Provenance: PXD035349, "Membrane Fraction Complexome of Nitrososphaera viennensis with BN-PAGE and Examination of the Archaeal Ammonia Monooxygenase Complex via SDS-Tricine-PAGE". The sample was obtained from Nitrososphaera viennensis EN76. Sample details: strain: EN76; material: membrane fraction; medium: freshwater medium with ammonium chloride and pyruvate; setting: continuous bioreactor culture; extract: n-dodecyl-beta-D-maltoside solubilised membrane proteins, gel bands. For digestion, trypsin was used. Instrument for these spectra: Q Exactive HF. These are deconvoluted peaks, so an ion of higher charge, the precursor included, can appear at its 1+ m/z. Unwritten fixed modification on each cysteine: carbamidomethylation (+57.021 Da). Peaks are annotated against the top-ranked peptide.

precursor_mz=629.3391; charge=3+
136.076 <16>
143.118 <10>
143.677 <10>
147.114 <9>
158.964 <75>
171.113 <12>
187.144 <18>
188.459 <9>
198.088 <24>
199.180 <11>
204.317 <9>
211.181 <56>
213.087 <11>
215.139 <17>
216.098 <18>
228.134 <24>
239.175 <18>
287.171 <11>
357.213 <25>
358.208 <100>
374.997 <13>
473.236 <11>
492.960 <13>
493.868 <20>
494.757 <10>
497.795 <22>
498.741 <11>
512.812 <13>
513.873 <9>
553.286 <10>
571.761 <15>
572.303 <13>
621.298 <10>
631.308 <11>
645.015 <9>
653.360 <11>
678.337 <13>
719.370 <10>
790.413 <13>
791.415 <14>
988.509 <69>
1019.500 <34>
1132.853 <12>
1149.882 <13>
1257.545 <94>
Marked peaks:
y1: 147.114
b3-18: 198.088
b3: 216.098
int(TIAA): 357.213
y4: 358.208
y5: 473.236
y10^2: 494.757
y6: 572.303
int(PTAFVD): 631.308
b8-18: 653.360
y7: 719.370
y8: 790.413
y10: 988.509
Sequence: GSAVTIAAVQPTAFVDPGGK, strong
PTMs: none | Molecular formula: C84H136N22O27 | Calculated monoisotopic mass: 1884.9945 Da | Explained intensity: 34% | Bond coverage: 8 of 19 | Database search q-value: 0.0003 | Protein: Blue (type 1) copper domain-containing protein (NVIE_024190, A0A060HJE2) | Residues the ladder does not order: G1-A3, V4-Q10, P11-T12, P17-G19